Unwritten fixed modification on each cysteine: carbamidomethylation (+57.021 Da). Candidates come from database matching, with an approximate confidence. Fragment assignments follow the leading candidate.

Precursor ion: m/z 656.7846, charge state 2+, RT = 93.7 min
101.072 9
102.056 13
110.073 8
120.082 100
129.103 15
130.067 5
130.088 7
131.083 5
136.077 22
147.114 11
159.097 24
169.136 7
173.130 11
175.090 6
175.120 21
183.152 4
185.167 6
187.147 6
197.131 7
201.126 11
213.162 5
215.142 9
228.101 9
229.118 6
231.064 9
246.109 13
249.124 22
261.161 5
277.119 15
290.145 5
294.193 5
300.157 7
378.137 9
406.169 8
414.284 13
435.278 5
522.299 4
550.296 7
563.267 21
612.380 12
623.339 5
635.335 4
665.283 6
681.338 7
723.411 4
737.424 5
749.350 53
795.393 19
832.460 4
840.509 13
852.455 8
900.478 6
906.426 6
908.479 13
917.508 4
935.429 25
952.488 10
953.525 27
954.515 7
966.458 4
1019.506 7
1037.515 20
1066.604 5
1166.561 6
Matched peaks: y(1) +R (175.120); y(2) +D (290.145); y(4) +CI (563.267); y(5) +W (749.350); y(6) +W (935.429); b(2) +DD (231.064); b(3) +F (378.137); immonium F (120.082)
Hits: {"DDFWWCIDR": 0.99}
PTMs: only the fixed ones
Calculated monoisotopic mass: 1311.5343 Da
Cleavages seen: 6 of 8
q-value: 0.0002
Observed mass: 1311.555 Da
Termini: one end was not made by the enzyme

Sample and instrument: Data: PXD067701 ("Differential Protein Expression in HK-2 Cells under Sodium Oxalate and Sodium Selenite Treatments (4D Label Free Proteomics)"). The sample comes from Homo sapiens. The sample: strain: HK-2; material: cells; treatment: sodium oxalate. Proteins were subjected to digestion with trypsin. Fragmentation by HCD; spectra measured on Q Exactive.